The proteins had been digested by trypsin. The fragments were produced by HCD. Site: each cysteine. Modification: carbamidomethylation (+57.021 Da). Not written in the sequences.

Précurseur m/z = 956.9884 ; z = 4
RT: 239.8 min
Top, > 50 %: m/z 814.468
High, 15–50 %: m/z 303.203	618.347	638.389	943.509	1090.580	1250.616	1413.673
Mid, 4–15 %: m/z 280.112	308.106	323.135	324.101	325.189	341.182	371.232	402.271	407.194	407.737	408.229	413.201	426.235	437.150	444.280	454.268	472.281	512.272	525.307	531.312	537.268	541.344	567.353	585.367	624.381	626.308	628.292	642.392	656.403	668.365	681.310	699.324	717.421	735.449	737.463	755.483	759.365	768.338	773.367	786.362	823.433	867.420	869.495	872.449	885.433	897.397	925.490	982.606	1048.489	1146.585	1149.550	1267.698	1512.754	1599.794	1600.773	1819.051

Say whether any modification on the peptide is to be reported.
No, none.

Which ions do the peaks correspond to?
303.203: y3
402.271: y4
531.312: y5
618.347: y6
717.421: y7
814.468: y8
407.737: y8++
943.509: y9
1090.580: y10
1250.616: y11
1413.673: y12
1512.754: y13
1599.794: y14
1149.550: y21++
472.281: b5
585.367: b6
656.403: b7
869.495: b10
982.606: b11
925.490: y9-H2O
341.182: b4-H2O
454.268: b5-H2O
567.353: b6-H2O
638.389: b7-H2O
737.463: b8-H2O
1267.698: b14-H2O
444.280: a5
280.112: int. CF-CO
308.106: int. CF
324.101: int. YC
325.189: int. PNL
371.232: int. LSGL
413.201: int. EPVS
426.235: int. PNLT
437.150: int. CFE
512.272: int. PVSEV
628.292: int. PNLTSD

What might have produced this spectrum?
TLSGLLAVGGIDTSIEPNLTSDASVYCFEPVSEVGVK, probability 99%

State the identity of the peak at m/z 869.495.
The identity of the m/z 869.495 peak is b10: the first 10 residues (TLSGLLAVGG), charge 1+.

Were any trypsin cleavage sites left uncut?
No missed cleavages.

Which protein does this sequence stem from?
TRPM8 channel-associated factor 1 (TCAF1, Q9Y4C2), residues 309 to 345.

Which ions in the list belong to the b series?
b5, b6, b7, b10 and b11.